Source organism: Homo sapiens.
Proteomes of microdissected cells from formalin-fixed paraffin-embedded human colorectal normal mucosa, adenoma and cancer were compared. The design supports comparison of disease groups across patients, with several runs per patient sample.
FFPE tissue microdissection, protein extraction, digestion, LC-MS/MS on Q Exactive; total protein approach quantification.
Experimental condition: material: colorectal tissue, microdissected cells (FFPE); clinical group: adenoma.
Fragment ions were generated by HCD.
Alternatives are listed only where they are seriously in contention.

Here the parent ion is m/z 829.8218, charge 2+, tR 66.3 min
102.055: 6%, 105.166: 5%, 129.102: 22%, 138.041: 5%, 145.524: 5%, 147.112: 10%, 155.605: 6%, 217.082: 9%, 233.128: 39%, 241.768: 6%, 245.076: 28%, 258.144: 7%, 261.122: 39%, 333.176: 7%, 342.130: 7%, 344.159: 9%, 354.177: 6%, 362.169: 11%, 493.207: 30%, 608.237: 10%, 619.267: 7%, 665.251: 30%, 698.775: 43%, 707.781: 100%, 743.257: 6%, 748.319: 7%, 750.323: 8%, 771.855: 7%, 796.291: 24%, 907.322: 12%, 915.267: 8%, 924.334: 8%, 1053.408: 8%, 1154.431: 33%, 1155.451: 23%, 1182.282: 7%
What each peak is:
  147.112 y(1) +K
  333.176 y(3) +GE
  493.207 y(4) +C[+57.0215]
  608.237 y(5) +N[+0.9840]
  665.251 y(6) +G
  796.291 y(7) +M
  1053.408 y(9) +EQ
  1154.431 y(10) +T
  707.781 y(12)^2+ +PY
  245.076 b(2) +DE
  342.130 b(3) +P
  129.102 y(1)-H2O
  258.144 y(2)-H2O
  907.322 y(8)-NH3
  698.775 y(12)-H2O^2+
  217.082 a(2)
  233.128 internal-PY-CO
  261.122 internal-PY
  344.159 internal-PYT-H2O
  362.169 internal-PYT
  619.267 internal-PYTEQ
  102.055 imm. E
Candidate: DEPYTEQMGN[+0.9840]C[+57.0215]GEK
Certainty: 99%
Modified residues: deamidation on N10 and carbamidomethylation on C11; Calculated monoisotopic mass: 1657.6236 Da; Mass error: +3.3 ppm; Taxon: Homo sapiens; Order taken from the database: D1-E2, E6-Q7, G12-E13